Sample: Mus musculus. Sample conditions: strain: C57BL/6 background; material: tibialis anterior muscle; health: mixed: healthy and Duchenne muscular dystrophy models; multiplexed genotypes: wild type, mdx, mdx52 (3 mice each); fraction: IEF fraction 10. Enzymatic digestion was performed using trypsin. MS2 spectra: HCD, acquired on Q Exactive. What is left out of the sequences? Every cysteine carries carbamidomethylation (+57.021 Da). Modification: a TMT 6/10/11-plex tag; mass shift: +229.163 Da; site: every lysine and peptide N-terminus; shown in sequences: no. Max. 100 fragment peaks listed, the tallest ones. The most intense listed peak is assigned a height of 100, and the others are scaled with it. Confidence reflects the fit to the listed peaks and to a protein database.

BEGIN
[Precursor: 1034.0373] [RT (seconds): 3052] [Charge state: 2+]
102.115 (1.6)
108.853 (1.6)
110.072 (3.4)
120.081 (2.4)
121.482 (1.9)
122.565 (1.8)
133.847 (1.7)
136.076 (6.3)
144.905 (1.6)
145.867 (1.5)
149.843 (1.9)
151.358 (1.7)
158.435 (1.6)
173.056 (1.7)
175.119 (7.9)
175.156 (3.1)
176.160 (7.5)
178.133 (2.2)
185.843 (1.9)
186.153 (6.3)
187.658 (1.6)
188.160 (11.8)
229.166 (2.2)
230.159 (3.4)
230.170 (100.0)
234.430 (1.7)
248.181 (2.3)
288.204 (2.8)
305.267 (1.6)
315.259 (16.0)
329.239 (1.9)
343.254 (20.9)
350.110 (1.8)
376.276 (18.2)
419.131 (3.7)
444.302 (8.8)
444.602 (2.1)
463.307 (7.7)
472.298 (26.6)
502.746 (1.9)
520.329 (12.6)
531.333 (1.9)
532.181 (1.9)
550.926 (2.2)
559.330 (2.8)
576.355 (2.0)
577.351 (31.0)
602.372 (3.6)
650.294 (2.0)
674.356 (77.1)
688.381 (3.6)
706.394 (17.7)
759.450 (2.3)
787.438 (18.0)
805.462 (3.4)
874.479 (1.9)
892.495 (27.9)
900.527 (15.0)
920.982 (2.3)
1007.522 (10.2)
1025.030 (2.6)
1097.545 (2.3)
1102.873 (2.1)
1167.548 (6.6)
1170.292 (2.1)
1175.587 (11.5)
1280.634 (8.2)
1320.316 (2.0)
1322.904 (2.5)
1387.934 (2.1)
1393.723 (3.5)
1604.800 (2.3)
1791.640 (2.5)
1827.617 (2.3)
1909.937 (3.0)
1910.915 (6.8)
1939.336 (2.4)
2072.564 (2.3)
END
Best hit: LESDILCDSVEGGSK
Reliability: 99%
Calculated mass: 2066.0607 Da
Mass error: -0.3 ppm
Share of listed intensity explained: 76%
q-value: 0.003
Taxon: Mus musculus
Specificity: one end was not made by the enzyme
Residues whose order the peaks leave open: none
Annotation: y1 +K = 376.276; y2 +S = 463.307; y3 +G = 520.329; y4 +G = 577.351; y5 +E = 706.394; y6 +V = 805.462; y7 +S = 892.495; y8 +D = 1007.522; y9 +C = 1167.548; y10 +L = 1280.634; y11 +I = 1393.723; b1 +L = 343.254; b2 +E = 472.298; b3 +S = 559.330; b4 +D = 674.356; b5 +I = 787.438; b6 +L = 900.527; b8 +CD = 1175.587; y5-H2O = 688.381; y7-H2O = 874.479; a1 = 315.259; a2 = 444.302; a3 = 531.333; a5 = 759.450; precursor-H2O 2+ = 1025.030; cleaved tag = 230.170